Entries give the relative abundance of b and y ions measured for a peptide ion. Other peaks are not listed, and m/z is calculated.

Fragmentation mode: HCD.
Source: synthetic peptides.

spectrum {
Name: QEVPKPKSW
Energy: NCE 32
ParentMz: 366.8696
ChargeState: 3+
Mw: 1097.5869
205.097 = 19 [y(1)+]
258.108 = 6 [b(2)+]
259.142 = 5 [y(4)++]
292.129 = 22 [y(2)+]
357.177 = 4 [b(3)+]
371.716 = 23 [y(6)++]
420.224 = 21 [y(3)+]
447.756 = 4 [b(8)++]
517.277 = 100 [y(4)+]
645.372 = 16 [y(5)+]
742.425 = 12 [y(6)+]
}

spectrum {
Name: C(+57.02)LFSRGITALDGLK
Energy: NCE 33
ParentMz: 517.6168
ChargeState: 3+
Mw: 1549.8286
147.113 = 29 [y(1)+]
260.197 = 8 [y(2)+]
274.122 = 14 [b(2)+]
317.218 = 22 [y(3)+]
361.176 = 4 [b(6)++]
421.190 = 4 [b(3)+]
432.245 = 6 [y(4)+]
522.314 = 6 [y(10)++]
545.329 = 9 [y(5)+]
565.830 = 15 [y(11)++]
616.366 = 9 [y(6)+]
639.364 = 100 [y(12)++]
695.906 = 19 [y(13)++]
717.414 = 17 [y(7)+]
721.345 = 6 [b(6)+]
834.429 = 5 [b(7)+]
}

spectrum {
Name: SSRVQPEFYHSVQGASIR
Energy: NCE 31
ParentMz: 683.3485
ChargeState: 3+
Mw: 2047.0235
175.119 = 15 [y(1)+]
375.235 = 3 [y(3)+]
392.701 = 12 [b(7)++]
466.235 = 12 [b(8)++]
477.759 = 36 [y(9)++]
503.294 = 24 [y(5)+]
547.767 = 6 [b(9)++]
558.299 = 21 [b(5)+]
559.291 = 9 [y(10)++]
616.296 = 30 [b(10)++]
631.352 = 48 [y(6)+]
632.825 = 6 [y(11)++]
659.812 = 30 [b(11)++]
709.347 = 6 [b(12)++]
730.421 = 42 [y(7)+]
745.873 = 12 [y(13)++]
773.376 = 9 [b(13)++]
784.395 = 30 [b(7)+]
801.887 = 6 [b(14)++]
817.453 = 100 [y(8)+]
837.405 = 3 [b(15)++]
931.463 = 36 [b(8)+]
937.487 = 3 [y(16)++]
954.512 = 27 [y(9)+]
1094.526 = 61 [b(9)+]
1117.575 = 3 [y(10)+]
}

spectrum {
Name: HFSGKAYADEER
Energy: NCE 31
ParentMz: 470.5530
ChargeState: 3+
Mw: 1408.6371
175.119 = 21 [y(1)+]
279.145 = 5 [b(5)++]
285.135 = 50 [b(2)+]
304.162 = 30 [y(2)+]
314.664 = 26 [b(6)++]
372.167 = 5 [b(3)+]
391.669 = 7 [y(6)++]
396.195 = 12 [b(7)++]
429.188 = 14 [b(4)+]
431.714 = 3 [b(8)++]
433.204 = 32 [y(3)+]
489.227 = 5 [b(9)++]
519.746 = 8 [y(9)++]
548.231 = 55 [y(4)+]
553.749 = 2 [b(10)++]
557.283 = 18 [b(5)+]
563.262 = 25 [y(10)++]
619.268 = 100 [y(5)+]
628.320 = 11 [b(6)+]
636.796 = 31 [y(11)++]
782.332 = 53 [y(6)+]
853.369 = 29 [y(7)+]
1038.485 = 2 [y(9)+]
}

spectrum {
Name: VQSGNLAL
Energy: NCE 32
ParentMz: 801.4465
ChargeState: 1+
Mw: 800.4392
203.139 = 4 [y(2)+]
228.134 = 100 [b(2)+]
315.166 = 19 [b(3)+]
316.223 = 5 [y(3)+]
372.188 = 83 [b(4)+]
430.266 = 2 [y(4)+]
486.231 = 25 [b(5)+]
574.320 = 6 [y(6)+]
599.315 = 50 [b(6)+]
670.352 = 18 [b(7)+]
702.378 = 3 [y(7)+]
}

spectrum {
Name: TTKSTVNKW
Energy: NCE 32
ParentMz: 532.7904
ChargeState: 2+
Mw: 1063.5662
203.103 = 46 [b(2)+]
205.097 = 55 [y(1)+]
331.198 = 14 [b(3)+]
333.192 = 49 [y(2)+]
418.230 = 20 [b(4)+]
430.745 = 6 [b(8)++]
431.743 = 78 [y(7)++]
447.235 = 34 [y(3)+]
482.267 = 30 [y(8)++]
519.277 = 11 [b(5)+]
546.303 = 12 [y(4)+]
618.346 = 34 [b(6)+]
647.351 = 29 [y(5)+]
732.389 = 22 [b(7)+]
734.383 = 100 [y(6)+]
860.484 = 27 [b(8)+]
862.478 = 71 [y(7)+]
963.526 = 8 [y(8)+]
}